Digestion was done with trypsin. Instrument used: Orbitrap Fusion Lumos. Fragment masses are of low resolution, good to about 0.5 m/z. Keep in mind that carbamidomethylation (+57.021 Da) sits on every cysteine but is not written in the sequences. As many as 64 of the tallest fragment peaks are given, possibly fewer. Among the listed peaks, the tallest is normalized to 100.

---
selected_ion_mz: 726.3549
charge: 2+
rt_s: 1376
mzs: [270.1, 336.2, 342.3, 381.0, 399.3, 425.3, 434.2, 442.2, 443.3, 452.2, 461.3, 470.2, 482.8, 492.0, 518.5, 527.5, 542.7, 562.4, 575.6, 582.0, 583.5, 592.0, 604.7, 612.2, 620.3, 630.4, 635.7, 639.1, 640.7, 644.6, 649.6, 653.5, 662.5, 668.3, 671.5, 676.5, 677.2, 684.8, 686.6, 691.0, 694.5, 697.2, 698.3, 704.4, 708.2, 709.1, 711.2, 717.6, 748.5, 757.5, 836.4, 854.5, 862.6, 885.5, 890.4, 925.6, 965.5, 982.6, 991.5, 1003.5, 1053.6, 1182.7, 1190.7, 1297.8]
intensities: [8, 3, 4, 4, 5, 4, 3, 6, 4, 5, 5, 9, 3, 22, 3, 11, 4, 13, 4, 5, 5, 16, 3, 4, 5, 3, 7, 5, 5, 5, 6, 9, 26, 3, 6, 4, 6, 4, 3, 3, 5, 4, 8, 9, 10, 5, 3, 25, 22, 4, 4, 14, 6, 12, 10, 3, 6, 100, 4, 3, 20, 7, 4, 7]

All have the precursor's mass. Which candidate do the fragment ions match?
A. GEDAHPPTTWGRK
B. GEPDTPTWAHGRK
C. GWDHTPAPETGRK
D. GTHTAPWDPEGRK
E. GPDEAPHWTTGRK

The answer is E.

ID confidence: very strong, 99%
Peak labels: 270.1 b3, 342.3 y3-H2O, 399.3 b4, 442.2 a5, 452.2 b5-H2O, 461.3 y4, 470.2 b5, 492.0 y8 2+, 527.5 y9 2+, 562.4 y5, 592.0 y10 2+, 653.5 b12 2+, 704.4 b7, 717.6 precursor-H2O 2+, 748.5 y6, 885.5 y7, 890.4 b8, 965.5 y8-NH3, 982.6 y8, 991.5 b9, 1053.6 y9, 1182.7 y10, 1297.8 y11